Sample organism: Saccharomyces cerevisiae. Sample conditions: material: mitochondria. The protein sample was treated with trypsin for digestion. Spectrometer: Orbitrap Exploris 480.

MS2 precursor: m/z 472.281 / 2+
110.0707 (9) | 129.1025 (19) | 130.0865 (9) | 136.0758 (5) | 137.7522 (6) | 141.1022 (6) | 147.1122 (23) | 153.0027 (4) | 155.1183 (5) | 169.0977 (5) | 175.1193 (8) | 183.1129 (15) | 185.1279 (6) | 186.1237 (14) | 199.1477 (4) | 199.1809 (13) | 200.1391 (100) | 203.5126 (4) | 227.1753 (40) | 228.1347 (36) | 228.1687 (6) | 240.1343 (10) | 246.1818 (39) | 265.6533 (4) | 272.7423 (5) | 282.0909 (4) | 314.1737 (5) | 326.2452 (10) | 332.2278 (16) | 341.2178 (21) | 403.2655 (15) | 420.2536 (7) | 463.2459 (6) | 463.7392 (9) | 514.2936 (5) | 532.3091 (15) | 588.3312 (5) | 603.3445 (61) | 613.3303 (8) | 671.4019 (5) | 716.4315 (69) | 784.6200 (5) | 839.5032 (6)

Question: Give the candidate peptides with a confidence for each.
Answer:
  NLLAEAK(+57.02)K	90%

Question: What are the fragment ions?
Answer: {"y1-H2O": 129.1025, "y1-NH3": 130.0865, "y1": 147.1122, "int. LA": 185.1279, "int. LL-CO": 199.1809, "a2": 200.1391, "int. LL": 227.1753, "b2": 228.1347, "y2": 332.2278, "b3": 341.2178, "y3": 403.2655, "y4-H2O": 514.2936, "y4": 532.3091, "y5": 603.3445, "y6": 716.4315}

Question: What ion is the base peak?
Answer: m/z 200.1391 = a2; the first 2 residues (NL), charge 1+, minus CO.

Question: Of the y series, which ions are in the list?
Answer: y1, y2, y3, y4, y5 and y6.

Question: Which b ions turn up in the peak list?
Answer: b2 and b3.

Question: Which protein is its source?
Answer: ATP synthase subunit delta, mitochondrial (ATP16, Q12165), residues 125 to 132 (other genes whose proteins hold it: 2).